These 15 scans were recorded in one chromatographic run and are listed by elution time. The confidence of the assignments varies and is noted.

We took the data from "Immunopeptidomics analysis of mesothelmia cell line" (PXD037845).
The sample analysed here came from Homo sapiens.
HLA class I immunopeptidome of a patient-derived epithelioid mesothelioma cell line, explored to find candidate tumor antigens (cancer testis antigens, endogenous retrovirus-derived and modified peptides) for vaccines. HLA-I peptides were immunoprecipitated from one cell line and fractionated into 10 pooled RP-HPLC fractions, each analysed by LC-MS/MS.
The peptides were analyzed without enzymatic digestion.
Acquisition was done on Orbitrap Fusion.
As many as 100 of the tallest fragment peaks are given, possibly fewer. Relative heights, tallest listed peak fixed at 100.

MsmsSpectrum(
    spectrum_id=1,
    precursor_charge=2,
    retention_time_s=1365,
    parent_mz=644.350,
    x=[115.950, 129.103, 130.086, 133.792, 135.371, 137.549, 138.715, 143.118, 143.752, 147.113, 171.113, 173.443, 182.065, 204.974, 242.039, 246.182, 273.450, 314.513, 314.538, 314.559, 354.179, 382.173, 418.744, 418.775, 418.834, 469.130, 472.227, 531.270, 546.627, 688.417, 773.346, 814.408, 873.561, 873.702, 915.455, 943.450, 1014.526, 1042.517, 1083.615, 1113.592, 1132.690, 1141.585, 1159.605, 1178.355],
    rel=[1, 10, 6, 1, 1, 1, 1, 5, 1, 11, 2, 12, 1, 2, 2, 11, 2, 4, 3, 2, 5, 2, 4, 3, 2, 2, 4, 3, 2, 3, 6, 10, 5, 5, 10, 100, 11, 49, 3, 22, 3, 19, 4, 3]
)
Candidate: AVAERESAEVVK
Match probability: 90%
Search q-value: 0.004; Observed mass: 1286.685 Da
What each peak is: 147.113 y(1); 246.182 y(2); 171.113 b(2); 814.408 b(8); 943.450 b(9); 472.227 b(9) 2+; 1042.517 b(10); 1141.585 b(11); 129.103 y(1)-H2O; 130.086 y(1)-NH3; 143.118 a(2); 915.455 a(9); 1014.526 a(10); 1113.592 a(11)

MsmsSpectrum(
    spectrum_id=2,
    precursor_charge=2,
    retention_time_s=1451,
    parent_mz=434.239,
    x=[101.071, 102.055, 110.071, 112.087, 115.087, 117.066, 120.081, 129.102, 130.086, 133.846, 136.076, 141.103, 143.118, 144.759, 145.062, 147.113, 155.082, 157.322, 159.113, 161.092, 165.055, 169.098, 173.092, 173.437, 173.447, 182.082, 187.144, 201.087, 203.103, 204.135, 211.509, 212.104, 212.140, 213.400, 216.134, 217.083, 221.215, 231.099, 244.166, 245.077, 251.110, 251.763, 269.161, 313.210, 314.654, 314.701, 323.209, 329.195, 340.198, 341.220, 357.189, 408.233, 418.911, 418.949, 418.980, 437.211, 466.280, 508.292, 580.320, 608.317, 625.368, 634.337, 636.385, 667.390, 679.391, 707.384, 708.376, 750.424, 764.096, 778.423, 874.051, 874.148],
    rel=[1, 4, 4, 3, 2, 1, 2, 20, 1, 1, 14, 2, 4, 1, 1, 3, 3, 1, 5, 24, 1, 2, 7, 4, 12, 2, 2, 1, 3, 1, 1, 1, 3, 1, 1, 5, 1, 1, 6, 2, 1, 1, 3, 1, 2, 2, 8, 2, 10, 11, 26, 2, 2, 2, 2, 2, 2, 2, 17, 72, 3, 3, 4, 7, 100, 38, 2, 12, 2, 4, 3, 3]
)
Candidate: TANAHLVAA
Match probability: 40%
Observed mass: 866.463 Da
What each peak is: 161.092 y(2); 173.092 b(2); 608.317 b(6); 707.384 b(7); 778.423 b(8); 155.082 b(2)-H2O; 580.320 a(6); 679.391 a(7); 750.424 a(8); 110.071 imm. H

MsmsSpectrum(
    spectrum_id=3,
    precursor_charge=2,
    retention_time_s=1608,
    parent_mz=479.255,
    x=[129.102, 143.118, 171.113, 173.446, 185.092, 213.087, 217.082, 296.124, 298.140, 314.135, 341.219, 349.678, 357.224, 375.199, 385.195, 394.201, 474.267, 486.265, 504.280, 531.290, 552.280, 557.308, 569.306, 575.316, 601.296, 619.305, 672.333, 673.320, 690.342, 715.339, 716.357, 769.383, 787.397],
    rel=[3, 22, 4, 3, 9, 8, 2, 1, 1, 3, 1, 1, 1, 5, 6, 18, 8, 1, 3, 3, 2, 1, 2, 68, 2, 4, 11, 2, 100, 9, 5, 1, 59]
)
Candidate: AVPDTVREA
Match probability: 98%
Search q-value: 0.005; Observed mass: 956.495 Da
What each peak is: 375.199 y(3); 474.267 y(4); 575.316 y(5); 690.342 y(6); 787.397 y(7); 394.201 y(7) 2+; 171.113 b(2); 557.308 y(5)-H2O; 672.333 y(6)-H2O; 673.320 y(6)-NH3; 769.383 y(7)-H2O; 385.195 y(7)-H2O 2+; 143.118 a(2); 185.092 int PD-CO; 213.087 int PD; 217.082 int DT; 296.124 int PDT-H2O; 314.135 int PDT; 357.224 int TVR; 486.265 int TVRE; 569.306 int PDTVR

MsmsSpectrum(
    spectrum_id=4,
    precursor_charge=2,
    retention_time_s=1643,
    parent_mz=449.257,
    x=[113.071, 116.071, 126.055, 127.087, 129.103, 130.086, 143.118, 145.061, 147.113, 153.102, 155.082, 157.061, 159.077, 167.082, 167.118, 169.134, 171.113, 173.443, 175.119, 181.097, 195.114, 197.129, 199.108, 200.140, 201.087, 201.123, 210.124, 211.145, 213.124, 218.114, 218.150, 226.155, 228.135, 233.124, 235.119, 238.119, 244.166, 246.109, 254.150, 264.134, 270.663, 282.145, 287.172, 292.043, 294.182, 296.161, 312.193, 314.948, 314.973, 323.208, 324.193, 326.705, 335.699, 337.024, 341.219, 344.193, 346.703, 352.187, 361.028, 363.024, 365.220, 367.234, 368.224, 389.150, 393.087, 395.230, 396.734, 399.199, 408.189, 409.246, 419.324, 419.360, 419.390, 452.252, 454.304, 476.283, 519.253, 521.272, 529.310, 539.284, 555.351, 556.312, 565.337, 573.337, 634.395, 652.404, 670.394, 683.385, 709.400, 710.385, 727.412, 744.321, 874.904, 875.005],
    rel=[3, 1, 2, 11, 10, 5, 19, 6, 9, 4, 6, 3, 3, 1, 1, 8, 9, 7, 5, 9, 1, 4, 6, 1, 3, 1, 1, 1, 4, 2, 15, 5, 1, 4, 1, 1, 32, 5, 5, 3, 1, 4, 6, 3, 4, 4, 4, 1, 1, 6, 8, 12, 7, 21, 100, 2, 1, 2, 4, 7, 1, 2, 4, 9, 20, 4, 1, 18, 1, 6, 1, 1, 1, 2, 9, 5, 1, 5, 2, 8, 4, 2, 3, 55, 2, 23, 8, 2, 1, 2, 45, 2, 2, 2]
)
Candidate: SGTPTLPPK
Match probability: 99%
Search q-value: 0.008; Observed mass: 896.499 Da
What each peak is: 147.113 y(1); 244.166 y(2); 341.219 y(3); 454.304 y(4); 555.351 y(5); 652.404 y(6); 326.705 y(6) 2+; 145.061 b(2); 246.109 b(3); 129.103 y(1)-H2O; 130.086 y(1)-NH3; 226.155 y(2)-H2O; 323.208 y(3)-H2O; 324.193 y(3)-NH3; 634.395 y(6)-H2O; 368.224 y(7)-H2O 2+; 396.734 y(8)-H2O 2+; 539.284 b(6)-H2O; 218.114 a(3); 294.182 int PTL-H2O; 312.193 int PTL; 409.246 int PTLP
Another precursor seems to contribute: AVGPPTTVR, charge 2, m/z 449.26; its peaks: 171.113 b(2); 175.119 y(1); 228.135 b(3); 476.283 y(4); 573.337 y(5); 670.394 y(6); 727.412 y(7)

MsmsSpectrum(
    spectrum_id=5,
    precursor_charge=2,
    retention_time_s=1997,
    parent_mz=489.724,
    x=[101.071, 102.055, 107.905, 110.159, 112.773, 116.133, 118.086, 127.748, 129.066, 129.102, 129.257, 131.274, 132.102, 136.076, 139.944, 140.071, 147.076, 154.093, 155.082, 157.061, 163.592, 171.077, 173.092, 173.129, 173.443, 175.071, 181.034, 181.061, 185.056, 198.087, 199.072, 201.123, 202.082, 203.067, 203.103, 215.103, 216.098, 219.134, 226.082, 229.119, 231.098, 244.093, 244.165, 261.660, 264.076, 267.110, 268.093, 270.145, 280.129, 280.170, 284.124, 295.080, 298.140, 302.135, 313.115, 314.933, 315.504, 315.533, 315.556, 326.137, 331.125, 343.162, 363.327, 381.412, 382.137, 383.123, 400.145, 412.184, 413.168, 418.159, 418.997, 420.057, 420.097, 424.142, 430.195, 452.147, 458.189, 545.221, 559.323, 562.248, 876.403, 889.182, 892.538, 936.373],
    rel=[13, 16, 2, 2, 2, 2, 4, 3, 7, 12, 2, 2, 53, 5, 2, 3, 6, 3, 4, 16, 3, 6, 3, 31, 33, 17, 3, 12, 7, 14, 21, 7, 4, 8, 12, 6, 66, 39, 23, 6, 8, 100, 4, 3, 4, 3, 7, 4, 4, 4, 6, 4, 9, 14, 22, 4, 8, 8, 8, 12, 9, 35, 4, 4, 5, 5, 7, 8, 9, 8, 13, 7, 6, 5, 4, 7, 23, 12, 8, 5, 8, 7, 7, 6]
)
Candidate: NEVDSQSSI
Match probability: 95%
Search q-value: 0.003; Observed mass: 977.433 Da
What each peak is: 132.102 y(1); 219.134 y(2); 244.093 b(2); 343.162 b(3); 458.189 b(4); 545.221 b(5); 201.123 y(2)-H2O; 226.082 b(2)-H2O; 326.137 b(3)-NH3; 216.098 a(2); 430.195 a(4); 284.124 int VDS-H2O; 302.135 int VDS; 313.115 int DSQ-H2O; 331.125 int DSQ; 418.159 int DSQS; 101.071 imm. Q; 102.055 imm. E

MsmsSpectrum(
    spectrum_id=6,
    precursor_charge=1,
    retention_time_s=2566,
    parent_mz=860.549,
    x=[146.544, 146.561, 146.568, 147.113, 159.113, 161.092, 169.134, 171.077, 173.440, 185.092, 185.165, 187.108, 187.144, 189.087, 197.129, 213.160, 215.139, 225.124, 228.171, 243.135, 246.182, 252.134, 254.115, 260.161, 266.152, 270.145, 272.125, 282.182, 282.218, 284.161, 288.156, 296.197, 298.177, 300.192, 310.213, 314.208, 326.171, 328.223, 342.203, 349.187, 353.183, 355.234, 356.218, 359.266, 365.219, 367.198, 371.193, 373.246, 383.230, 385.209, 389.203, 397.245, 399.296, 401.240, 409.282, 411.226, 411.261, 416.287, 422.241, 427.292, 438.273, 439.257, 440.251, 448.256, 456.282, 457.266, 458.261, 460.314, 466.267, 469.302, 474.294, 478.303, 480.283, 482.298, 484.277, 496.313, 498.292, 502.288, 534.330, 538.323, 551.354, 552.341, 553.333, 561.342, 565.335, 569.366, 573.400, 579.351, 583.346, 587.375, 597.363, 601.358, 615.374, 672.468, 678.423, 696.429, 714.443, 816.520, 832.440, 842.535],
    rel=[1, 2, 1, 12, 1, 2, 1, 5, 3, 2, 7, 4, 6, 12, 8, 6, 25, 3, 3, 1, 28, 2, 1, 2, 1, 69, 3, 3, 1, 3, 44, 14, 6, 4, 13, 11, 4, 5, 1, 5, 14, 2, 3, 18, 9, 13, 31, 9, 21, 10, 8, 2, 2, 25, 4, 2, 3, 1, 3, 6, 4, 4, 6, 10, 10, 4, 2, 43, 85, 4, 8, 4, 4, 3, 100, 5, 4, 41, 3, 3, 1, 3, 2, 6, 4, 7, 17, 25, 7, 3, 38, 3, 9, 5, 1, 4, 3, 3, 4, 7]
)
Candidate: TSVITIVK
Match probability: 95%
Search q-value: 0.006; Observed mass: 859.542 Da
What each peak is: 147.113 y(1); 246.182 y(2); 359.266 y(3); 460.314 y(4); 573.400 y(5); 672.468 y(6); 189.087 b(2); 288.156 b(3); 401.240 b(4); 502.288 b(5); 615.374 b(6); 714.443 b(7); 228.171 y(2)-H2O; 383.230 b(4)-H2O; 484.277 b(5)-H2O; 597.363 b(6)-H2O; 696.429 b(7)-H2O; 161.092 a(2); 260.161 a(3); 373.246 a(4); 474.294 a(5); 587.375 a(6); 842.535 prec-H2O; 159.113 int SV-CO; 185.165 int VI-CO; 187.108 int SV; 187.144 int IT-CO; 197.129 int IT-H2O; 213.160 int VI; 215.139 int IT; 282.182 int SVI-H2O; 296.197 int VIT-H2O; 300.192 int SVI; 310.213 int ITI-H2O; 314.208 int VIT; 328.223 int ITI; 427.292 int VITI

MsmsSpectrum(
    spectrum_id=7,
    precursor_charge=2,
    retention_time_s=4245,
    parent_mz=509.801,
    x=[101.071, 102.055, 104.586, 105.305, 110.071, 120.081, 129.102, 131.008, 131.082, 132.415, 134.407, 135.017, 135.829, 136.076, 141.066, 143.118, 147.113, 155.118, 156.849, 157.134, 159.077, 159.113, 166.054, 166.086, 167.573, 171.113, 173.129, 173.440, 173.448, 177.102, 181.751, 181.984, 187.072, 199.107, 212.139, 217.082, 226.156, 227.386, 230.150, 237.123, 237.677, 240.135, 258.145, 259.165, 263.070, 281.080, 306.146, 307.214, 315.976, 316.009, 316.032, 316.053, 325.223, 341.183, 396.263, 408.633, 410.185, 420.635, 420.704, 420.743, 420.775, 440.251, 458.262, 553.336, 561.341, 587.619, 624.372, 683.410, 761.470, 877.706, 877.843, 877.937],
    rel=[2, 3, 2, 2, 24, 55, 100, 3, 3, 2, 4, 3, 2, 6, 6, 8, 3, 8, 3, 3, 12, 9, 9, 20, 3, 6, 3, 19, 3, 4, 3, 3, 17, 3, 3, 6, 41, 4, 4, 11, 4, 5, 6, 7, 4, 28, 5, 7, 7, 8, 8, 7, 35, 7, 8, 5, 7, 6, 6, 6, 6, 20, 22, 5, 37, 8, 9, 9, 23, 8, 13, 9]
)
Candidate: KTIDPKVAF
Match probability: 80%
Lower-ranked matches: KTLDPKAVF 5%
The evidence is split between these peptides.
Observed mass: 1017.587 Da
What each peak is (first sequence): 166.086 y(1); 237.123 y(2); 561.341 y(5); 230.150 b(2); 458.262 b(4); 683.410 b(6); 212.139 b(2)-H2O; 325.223 b(3)-H2O; 440.251 b(4)-H2O; 341.183 int DPK; 396.263 int PKVA; 120.081 imm. F

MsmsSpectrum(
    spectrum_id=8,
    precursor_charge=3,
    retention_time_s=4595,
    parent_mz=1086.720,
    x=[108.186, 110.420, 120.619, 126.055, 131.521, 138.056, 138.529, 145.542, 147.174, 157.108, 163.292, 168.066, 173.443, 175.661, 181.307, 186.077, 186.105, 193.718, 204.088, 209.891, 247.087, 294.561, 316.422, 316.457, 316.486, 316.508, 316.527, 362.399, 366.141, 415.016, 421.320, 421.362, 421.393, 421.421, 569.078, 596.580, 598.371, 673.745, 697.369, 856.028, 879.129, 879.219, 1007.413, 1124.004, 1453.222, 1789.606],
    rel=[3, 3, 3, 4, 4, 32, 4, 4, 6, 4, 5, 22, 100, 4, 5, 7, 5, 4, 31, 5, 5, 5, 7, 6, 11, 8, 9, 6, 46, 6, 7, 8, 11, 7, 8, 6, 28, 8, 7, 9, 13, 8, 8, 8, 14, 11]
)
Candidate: no reliable match
Observed mass: 3257.138 Da

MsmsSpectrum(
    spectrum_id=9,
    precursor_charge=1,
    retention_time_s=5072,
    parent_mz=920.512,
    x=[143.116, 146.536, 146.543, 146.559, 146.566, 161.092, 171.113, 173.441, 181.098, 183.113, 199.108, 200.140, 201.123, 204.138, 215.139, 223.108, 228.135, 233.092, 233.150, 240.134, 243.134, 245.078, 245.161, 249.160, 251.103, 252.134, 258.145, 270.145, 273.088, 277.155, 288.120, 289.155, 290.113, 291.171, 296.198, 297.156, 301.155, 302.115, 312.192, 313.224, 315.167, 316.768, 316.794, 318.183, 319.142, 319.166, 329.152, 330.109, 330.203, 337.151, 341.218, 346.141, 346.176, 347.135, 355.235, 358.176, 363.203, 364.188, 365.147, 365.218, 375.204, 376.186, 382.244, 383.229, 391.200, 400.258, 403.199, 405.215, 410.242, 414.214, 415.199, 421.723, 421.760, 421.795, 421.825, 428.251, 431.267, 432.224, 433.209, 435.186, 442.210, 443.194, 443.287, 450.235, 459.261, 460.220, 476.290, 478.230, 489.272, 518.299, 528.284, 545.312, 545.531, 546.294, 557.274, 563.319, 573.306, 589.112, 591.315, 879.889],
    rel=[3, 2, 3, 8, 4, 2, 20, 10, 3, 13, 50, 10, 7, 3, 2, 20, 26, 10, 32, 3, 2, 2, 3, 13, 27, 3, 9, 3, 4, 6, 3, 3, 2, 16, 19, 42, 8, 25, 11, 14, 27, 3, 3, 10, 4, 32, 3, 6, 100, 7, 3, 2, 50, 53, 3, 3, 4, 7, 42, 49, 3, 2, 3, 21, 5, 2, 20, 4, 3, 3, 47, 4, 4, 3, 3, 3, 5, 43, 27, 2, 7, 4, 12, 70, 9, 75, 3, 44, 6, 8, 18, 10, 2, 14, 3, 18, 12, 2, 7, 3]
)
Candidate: GISGYLPTL
Match probability: 90%
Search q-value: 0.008; Observed mass: 919.505 Da
What each peak is: 233.150 y(2); 330.203 y(3); 443.287 y(4); 171.113 b(2); 258.145 b(3); 315.167 b(4); 478.230 b(5); 591.315 b(6); 215.139 y(2)-H2O; 312.192 y(3)-H2O; 297.156 b(4)-H2O; 460.220 b(5)-H2O; 573.306 b(6)-H2O; 143.116 a(2); 450.235 a(5); 563.319 a(6)

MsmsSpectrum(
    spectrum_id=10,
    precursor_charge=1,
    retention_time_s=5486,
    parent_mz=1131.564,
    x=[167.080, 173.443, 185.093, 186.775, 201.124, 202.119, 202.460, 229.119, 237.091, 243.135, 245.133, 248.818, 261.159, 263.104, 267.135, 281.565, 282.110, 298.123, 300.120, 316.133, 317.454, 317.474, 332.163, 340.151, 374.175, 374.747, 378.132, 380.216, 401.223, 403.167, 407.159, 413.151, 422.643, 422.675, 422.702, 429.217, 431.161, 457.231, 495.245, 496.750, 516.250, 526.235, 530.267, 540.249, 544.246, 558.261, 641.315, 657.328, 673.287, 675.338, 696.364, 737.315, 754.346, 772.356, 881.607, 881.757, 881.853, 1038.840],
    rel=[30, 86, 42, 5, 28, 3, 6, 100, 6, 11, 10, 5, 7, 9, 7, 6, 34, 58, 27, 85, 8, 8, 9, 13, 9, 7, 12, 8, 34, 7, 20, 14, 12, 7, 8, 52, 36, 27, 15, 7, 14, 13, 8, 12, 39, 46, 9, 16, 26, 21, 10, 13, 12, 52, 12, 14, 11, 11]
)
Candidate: VEIDPSMLEV
Match probability: 90%
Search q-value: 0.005; Observed mass: 1130.557 Da
What each peak is: 675.338 y(6); 229.119 b(2); 457.231 b(4); 641.315 b(6); 772.356 b(7); 657.328 y(6)-H2O; 754.346 b(7)-H2O; 201.124 a(2); 282.110 int DPS-H2O; 298.123 int PSM-H2O; 300.120 int DPS; 316.133 int PSM; 332.163 int SML; 374.175 int MLE; 429.217 int PSML; 431.161 int DPSM; 558.261 int PSMLE

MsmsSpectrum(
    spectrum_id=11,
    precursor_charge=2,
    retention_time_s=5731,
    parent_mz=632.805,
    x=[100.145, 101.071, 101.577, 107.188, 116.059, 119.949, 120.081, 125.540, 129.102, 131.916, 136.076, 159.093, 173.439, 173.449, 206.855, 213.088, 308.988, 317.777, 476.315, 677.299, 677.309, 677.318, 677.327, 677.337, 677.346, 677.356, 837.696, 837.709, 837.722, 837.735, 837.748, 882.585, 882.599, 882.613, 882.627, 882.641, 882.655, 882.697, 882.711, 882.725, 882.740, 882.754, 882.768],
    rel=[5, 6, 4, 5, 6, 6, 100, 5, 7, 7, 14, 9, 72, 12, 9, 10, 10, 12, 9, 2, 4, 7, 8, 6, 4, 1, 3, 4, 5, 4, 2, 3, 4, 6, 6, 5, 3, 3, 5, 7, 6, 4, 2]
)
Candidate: none found
Observed mass: 1263.595 Da

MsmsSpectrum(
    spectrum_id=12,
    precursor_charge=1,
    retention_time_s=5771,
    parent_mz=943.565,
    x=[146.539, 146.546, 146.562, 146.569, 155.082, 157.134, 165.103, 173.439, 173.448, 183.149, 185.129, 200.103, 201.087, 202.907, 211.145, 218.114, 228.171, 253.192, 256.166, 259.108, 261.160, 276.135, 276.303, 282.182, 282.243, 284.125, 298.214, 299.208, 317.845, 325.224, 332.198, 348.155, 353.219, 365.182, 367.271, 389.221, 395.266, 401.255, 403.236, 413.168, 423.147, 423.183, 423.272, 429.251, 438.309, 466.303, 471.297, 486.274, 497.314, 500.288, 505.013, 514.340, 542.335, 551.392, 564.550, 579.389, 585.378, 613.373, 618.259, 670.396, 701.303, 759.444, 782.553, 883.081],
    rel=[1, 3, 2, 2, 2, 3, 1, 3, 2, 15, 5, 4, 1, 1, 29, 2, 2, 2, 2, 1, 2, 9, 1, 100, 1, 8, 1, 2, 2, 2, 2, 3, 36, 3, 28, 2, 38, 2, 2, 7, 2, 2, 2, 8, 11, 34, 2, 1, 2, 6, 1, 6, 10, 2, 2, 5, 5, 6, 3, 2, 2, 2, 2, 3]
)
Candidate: AIPLAIFQA
Match probability: 90%
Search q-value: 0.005; Observed mass: 942.558 Da
What each peak is: 218.114 y(2); 365.182 y(3); 759.444 y(7); 185.129 b(2); 282.182 b(3); 395.266 b(4); 466.303 b(5); 579.389 b(6); 200.103 y(2)-H2O; 157.134 a(2); 367.271 a(4); 438.309 a(5); 551.392 a(6); 183.149 int IP-CO; 211.145 int IP; 261.160 int IF; 276.135 int FQ; 298.214 int LAI; 332.198 int AIF; 389.221 int IFQ; 542.335 int PLAIF; 670.396 int PLAIFQ

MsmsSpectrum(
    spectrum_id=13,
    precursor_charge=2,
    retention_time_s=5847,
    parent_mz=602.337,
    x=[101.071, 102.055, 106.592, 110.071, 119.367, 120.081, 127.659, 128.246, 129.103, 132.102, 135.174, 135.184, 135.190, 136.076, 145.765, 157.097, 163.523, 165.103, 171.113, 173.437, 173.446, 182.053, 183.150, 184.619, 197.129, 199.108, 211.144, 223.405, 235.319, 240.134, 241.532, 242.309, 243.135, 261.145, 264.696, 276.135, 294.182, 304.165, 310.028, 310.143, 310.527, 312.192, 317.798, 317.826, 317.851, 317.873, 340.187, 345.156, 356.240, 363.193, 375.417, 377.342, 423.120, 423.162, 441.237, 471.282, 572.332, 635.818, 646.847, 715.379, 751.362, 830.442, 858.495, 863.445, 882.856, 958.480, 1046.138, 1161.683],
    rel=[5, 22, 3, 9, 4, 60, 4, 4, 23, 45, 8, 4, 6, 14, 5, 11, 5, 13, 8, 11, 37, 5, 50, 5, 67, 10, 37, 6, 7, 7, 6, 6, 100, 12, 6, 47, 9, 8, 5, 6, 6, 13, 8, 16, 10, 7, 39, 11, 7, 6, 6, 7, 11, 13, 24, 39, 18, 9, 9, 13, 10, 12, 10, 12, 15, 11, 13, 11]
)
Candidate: GVFQSITPIEI
Match probability: 98%
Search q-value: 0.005; Observed mass: 1202.659 Da
What each peak is: 132.102 y(1); 261.145 y(2); 471.282 y(4); 572.332 y(5); 157.097 b(2); 304.165 b(3); 830.442 b(8); 243.135 y(2)-H2O; 715.379 b(7)-H2O; 129.103 a(2); 294.182 int ITP-H2O; 312.192 int ITP; 340.187 int PIE; 441.237 int TPIE; 101.071 imm. Q; 102.055 imm. E; 120.081 imm. F

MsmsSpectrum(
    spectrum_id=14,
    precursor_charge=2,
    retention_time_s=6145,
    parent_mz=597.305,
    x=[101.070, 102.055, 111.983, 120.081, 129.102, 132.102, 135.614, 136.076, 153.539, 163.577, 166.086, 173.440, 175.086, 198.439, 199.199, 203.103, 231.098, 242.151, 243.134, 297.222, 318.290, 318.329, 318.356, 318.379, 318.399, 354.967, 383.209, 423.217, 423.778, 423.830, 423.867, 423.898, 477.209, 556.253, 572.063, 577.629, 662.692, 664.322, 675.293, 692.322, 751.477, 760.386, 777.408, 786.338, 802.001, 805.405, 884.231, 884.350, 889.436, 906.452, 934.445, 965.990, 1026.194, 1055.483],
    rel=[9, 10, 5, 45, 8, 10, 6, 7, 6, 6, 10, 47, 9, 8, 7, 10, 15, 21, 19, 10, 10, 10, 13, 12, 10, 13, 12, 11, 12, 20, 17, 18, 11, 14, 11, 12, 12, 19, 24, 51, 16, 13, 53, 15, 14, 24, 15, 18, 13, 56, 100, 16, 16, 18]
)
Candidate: unidentified
Observed mass: 1192.595 Da

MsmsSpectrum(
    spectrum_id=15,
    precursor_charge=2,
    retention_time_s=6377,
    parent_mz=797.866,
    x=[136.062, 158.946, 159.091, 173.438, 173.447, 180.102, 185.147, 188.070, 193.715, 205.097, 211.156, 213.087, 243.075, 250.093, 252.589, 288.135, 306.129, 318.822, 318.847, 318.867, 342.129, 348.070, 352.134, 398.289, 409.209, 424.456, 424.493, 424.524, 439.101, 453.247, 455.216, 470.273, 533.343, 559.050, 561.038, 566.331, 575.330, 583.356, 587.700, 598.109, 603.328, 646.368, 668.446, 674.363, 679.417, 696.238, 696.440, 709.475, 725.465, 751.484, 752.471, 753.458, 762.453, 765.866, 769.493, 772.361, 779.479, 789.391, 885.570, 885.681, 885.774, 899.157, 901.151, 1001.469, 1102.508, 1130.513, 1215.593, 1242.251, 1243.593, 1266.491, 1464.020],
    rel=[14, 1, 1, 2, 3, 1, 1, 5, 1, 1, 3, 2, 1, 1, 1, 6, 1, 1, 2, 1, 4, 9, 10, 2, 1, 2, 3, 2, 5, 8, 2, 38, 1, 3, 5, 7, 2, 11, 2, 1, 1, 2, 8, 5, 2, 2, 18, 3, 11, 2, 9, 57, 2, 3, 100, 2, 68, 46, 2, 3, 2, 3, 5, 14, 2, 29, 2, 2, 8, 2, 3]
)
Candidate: REFGIADPDEIM[+15.9949]W
Match probability: 99%
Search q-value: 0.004; Observed mass: 1593.717 Da
What each peak is: 205.097 y(1); 352.134 y(2); 603.328 b(5); 674.363 b(6); 789.391 b(7); 1001.469 b(9); 1130.513 b(10); 1243.593 b(11); 288.135 y(2)-CH4SO; 772.361 b(7)-NH3; 575.330 a(5); 646.368 a(6); 765.866 prec-CH4SO 2+; 342.129 int PDE; 455.216 int PDEI; 159.091 imm. W